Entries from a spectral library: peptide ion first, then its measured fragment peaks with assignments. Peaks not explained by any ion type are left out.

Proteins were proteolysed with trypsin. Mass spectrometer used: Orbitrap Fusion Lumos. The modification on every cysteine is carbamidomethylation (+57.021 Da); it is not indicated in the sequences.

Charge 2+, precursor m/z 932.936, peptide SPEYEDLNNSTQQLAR
157.097 = 447 a2
167.082 = 194 b2-18
175.119 = 256 y1
185.092 = 632 b2
227.103 = 314 internal-PE
246.156 = 164 y2
265.118 = 141 internal-EY-28
293.114 = 124 internal-EY
296.125 = 199 b3-18
314.135 = 609 b3
359.240 = 133 y3
390.166 = 168 internal-PEY
519.210 = 118 internal-PEYE
615.355 = 135 y5
716.406 = 187 y6
721.271 = 117 b6
803.436 = 385 y7
917.481 = 498 y8
1014.497 = 186 y9-17
1031.524 = 1000 y9
1127.576 = 115 y10-17
1144.602 = 931 y10
1242.608 = 138 y11-17
1259.637 = 744 y11
1370.664 = 135 y12-18
1371.645 = 161 y12-17
1388.679 = 813 y12
1551.742 = 612 y13
1662.769 = 163 y14-18
1680.783 = 300 y14
Match probability: 99%